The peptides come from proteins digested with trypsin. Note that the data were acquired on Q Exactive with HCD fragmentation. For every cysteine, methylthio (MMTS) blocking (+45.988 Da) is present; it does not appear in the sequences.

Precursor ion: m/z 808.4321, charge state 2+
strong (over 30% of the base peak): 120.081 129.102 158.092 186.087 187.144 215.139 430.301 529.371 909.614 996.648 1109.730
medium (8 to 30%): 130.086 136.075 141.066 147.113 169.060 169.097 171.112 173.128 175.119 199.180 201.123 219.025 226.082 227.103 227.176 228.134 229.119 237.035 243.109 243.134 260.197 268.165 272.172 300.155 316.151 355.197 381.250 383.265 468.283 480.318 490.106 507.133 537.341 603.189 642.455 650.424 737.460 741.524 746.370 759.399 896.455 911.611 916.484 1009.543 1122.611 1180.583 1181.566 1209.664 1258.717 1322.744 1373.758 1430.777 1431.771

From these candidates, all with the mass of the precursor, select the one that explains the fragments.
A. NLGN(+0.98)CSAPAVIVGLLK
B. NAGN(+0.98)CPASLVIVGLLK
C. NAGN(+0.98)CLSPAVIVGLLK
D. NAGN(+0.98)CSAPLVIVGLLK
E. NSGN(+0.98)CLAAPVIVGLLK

C: NAGN(+0.98)CLSPAVIVGLLK.

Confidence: almost certain, 99%
Peaks accounted for: y(1)-H2O 129.102 | y(1)-NH3 130.086 | y(1) 147.113 | a(2) 158.092 | b(2)-NH3 169.060 | int. PA 169.097 | int. AV 171.112 | int. LS-CO 173.128 | b(2) 186.087 | int. LL-CO 199.180 | int. LS 201.123 | b(3)-NH3 226.082 | int. LL 227.176 | b(3) 243.109 | y(2) 260.197 | int. PAV 268.165 | int. SPAV 355.197 | int. PAVI 381.250 | int. AVIV 383.265 | y(4) 430.301 | int. PAVIV 480.318 | b(5)-NH3 490.106 | b(5) 507.133 | y(5) 529.371 | int. PAVIVG 537.341 | b(6)-NH3 603.189 | y(6) 642.455 | y(7) 741.524 | y(9) 909.614 | y(10) 996.648 | y(11) 1109.730 | y(12) 1258.717 | y(13) 1373.758 | y(14) 1430.777 | y(14) iso1 1431.771